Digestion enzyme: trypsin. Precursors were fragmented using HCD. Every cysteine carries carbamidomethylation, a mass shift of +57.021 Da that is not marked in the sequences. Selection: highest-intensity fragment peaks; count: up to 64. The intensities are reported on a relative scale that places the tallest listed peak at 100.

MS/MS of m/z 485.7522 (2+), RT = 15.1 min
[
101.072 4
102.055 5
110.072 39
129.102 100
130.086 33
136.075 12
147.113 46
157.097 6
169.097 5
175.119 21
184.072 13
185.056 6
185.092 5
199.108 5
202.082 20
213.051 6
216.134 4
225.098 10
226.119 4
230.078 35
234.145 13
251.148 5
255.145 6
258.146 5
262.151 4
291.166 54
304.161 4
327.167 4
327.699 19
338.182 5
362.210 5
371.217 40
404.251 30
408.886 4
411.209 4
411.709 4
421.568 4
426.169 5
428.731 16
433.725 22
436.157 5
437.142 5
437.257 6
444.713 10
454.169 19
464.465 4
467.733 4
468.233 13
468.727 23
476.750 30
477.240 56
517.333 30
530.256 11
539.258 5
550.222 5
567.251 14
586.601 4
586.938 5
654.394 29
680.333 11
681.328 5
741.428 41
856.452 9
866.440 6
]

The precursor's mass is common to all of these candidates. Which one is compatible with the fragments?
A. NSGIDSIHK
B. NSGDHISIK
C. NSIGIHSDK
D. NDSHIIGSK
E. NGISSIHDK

D
Matched b and y ions: 4 for A, 4 for B, 4 for C, 15 for D and 3 for E.

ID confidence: 0.99
Explained peaks:
mz,ion
147.113,y1
234.145,y2
291.166,y3
404.251,y4
517.333,y5
654.394,y6
327.699,y6 2+
741.428,y7
371.217,y7 2+
856.452,y8
428.731,y8 2+
230.078,b2
454.169,b4
567.251,b5
680.333,b6
129.102,y1-H2O
130.086,y1-NH3
216.134,y2-H2O
362.210,y7-H2O 2+
213.051,b2-NH3
436.157,b4-H2O
437.142,b4-NH3
550.222,b5-NH3
202.082,a2
539.258,a5
476.750,precursor-H2O 2+
477.240,precursor-NH3 2+
225.098,internal-SH
251.148,internal-HI
258.146,internal-IGS
338.182,internal-SHI
110.072,Imm-H